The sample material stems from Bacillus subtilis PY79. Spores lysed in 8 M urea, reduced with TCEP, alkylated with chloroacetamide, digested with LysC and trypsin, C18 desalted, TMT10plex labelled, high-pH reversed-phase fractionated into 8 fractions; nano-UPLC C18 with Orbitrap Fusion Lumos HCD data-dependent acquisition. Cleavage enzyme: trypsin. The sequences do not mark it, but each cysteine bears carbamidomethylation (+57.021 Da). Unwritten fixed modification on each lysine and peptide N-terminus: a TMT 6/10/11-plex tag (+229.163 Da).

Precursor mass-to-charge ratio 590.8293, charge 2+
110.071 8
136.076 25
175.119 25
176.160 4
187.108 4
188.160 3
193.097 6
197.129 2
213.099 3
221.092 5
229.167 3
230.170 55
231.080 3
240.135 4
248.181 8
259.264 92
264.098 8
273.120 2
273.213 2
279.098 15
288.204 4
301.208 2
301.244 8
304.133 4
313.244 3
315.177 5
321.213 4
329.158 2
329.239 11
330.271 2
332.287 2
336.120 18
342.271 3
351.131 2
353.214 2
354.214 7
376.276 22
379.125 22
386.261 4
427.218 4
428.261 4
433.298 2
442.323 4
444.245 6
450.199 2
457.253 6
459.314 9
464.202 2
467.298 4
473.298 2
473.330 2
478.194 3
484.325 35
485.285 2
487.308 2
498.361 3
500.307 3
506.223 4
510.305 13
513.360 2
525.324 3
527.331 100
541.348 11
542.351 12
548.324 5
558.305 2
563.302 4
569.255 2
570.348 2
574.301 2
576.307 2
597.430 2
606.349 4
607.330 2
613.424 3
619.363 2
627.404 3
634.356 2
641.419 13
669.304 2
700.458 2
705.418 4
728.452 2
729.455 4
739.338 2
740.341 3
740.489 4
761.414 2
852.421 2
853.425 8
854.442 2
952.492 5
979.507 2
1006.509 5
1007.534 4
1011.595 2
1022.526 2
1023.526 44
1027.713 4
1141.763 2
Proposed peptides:
  VIAGGTYDR [90%]
Modifications: only the fixed ones
Theoretical neutral mass: 1179.6451 Da
Cleavages seen: 6 of 8
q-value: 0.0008
Precursor neutral mass: 1179.644 Da
Order taken from the database: Y7-D8
Explained peaks: 175.12 y1 +R, 739.34 y7, 852.42 y8 +I, 329.24 b1 +V, 442.32 b2 +I, 513.36 b3 +A, 627.40 b5 +GG, 728.45 b6 +T, 273.12 y2-17, 301.24 a1, 700.46 a6, 136.08 imm. Y, 230.17 tag ion